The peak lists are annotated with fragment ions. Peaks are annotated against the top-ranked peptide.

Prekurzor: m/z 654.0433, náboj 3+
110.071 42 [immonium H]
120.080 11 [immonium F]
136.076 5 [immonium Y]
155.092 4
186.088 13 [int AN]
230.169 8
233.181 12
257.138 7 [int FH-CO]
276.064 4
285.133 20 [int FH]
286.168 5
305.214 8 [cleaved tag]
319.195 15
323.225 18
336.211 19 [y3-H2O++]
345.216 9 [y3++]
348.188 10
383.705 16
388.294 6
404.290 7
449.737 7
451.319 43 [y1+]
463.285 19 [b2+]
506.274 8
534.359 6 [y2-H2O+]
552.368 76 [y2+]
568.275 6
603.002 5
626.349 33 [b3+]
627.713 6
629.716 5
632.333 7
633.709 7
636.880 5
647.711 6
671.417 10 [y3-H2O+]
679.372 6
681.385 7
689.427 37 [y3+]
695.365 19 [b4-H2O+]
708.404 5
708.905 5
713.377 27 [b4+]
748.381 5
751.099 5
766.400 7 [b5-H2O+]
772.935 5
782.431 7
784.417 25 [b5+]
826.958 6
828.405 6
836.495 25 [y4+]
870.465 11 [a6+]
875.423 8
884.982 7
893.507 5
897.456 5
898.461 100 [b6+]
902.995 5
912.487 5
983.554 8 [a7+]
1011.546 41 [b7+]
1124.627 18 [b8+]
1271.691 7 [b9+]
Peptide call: (+304.21)-TGYSANIIFHTK(+304.21)
Confidence: firm
Not ruled out: none
PTMs: a TMTpro tag on the N-terminus and a TMTpro tag on K12 | Molecular formula: C78[13C]14H144N18[15N]4O24 | Monoisotopic mass: 1959.1075 Da | Precursor mass error: +0.3 ppm | Backbone bonds with an ion: 10 of 11 | Residues whose order the peaks leave open: T1-G2

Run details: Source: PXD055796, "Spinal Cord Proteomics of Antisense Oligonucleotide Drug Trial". The sample comes from Homo sapiens. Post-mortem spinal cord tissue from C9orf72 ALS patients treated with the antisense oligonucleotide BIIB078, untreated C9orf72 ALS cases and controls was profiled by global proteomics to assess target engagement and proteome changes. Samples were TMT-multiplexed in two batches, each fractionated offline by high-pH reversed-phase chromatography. Recorded for this sample: run type: fraction series; material: spinal cord tissue; extract: high-pH reversed-phase peptide fraction; fraction: 23. Cleavage enzyme: trypsin. Fragmentation: HCD; instrument: Orbitrap Astral.